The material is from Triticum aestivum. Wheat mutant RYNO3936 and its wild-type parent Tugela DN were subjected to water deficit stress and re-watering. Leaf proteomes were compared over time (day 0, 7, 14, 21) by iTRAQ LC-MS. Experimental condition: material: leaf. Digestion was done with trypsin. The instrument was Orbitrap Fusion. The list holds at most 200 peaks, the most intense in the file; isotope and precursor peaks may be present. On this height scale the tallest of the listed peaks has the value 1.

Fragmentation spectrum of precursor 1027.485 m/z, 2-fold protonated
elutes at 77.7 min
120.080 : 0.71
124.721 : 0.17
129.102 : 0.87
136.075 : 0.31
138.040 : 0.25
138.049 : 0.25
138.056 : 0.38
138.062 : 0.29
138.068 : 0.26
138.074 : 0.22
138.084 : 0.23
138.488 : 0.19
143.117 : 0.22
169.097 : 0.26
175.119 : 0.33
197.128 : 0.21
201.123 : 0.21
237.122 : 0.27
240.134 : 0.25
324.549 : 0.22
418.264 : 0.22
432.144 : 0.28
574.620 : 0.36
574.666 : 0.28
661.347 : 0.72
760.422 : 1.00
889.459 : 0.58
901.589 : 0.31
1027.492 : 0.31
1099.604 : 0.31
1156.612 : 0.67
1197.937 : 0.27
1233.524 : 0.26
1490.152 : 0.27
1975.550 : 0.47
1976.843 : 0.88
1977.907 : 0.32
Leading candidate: YTLDEM(+15.99)EGPLEVGADGTLK
Estimated confidence: 90%
Mods: oxidation on M6 | Formula: C88H140N20O34S | Calculated monoisotopic mass: 2052.9562 Da | Intensity explained: 36% | Bonds covered: 6 of 18 | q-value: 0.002 | Observed mass: 2052.955 Da | Cleavage: one end was not made by the enzyme
Annotated peaks:
y1-H2O+	129.10
immonium Y	136.08
a2+	237.12
y4+	418.26
y7+	661.35
y8+	760.42
y9+	889.46
y11+	1099.60
y12+	1156.61